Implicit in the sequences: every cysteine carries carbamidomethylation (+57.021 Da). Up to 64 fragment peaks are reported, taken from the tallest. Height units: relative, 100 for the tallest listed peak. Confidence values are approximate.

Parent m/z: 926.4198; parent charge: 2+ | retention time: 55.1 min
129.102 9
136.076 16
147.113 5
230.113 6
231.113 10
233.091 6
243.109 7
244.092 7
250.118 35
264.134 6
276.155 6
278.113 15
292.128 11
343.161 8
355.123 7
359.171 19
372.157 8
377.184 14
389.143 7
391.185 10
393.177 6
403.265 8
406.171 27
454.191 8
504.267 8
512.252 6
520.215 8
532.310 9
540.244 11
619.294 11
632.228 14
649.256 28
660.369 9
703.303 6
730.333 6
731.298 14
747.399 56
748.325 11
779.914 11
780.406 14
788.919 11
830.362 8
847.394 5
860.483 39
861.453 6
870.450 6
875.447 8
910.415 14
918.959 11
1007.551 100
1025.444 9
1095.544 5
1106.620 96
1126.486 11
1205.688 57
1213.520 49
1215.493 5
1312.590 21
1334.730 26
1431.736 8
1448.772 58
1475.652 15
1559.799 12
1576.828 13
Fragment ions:
ion	m/z
y1-H2O	129.102
immonium Y	136.076
y1	147.113
b2-H2O	231.113
y2	276.155
b3-H2O	359.171
b3	377.184
y3	391.185
int TQY	393.177
y4	504.267
a4	512.252
b4	540.244
y5	619.294
y6-NH3	730.333
y7	910.415
y8	1025.444
y9	1126.486
y10	1213.520
y11	1312.590
y12	1475.652
Candidate: FTQYVSTDYQDIDEK, secure, 99%
Modified residues: none
Calculated mass: 1850.8210 Da
Cleavages seen: 11 of 14
From protein: Uncharacterized protein (PBR_0040, D8DXK7)
Residues: 40-54
Residues the ladder does not order: F1-Q3, Y9-Q10

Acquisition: Organism: Segatella baroniae B14. Experimental condition: strain: B14; material: cells; medium: M2-B. The proteins had been digested by trypsin. Acquired on Q Exactive HF with HCD.